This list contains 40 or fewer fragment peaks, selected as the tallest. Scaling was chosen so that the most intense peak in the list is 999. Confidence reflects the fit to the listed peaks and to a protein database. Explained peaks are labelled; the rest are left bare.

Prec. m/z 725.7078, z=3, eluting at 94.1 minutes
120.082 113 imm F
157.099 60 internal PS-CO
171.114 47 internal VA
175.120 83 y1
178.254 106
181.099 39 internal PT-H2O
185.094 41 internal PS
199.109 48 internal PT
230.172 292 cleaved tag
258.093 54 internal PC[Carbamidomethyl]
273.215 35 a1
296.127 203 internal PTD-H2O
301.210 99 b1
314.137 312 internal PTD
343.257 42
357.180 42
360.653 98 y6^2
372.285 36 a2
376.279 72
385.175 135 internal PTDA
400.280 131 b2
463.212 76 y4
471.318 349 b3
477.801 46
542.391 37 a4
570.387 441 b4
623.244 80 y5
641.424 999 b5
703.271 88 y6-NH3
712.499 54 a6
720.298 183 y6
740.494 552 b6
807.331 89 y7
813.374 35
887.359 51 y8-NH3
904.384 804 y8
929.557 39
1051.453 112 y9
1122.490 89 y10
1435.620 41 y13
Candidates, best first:
  [TMT6plex]-AVAVAVPTDAFPSPC[Carbamidomethyl]GAC[Carbamidomethyl]R [99%]
Calculated monoisotopic mass: 2174.0815 Da
Mass error: +9.2 ppm
Share of listed intensity explained: 94%
Cleavages seen: 14 of 18
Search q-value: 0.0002
Source protein: Cytidine deaminase (Dhaf_4276, B8FUL1)
Taxon: Desulfitobacterium hafniense
Order taken from the database: P7-D9, G16-C18

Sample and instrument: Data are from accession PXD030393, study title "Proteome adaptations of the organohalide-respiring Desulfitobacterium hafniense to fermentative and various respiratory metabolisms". The material is from Desulfitobacterium hafniense DCB-2. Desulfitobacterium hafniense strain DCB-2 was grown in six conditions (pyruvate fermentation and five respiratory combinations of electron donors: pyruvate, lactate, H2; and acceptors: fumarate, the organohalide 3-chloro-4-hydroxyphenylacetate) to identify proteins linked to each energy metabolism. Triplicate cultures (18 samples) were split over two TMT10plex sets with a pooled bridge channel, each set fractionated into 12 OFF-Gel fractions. The sample: strain: DCB-2; material: cells; extract: OFF-Gel peptide fraction; fraction: 07. Proteins were proteolysed with trypsin. The instrument was Orbitrap Fusion Lumos, and the fragmentation method was HCD.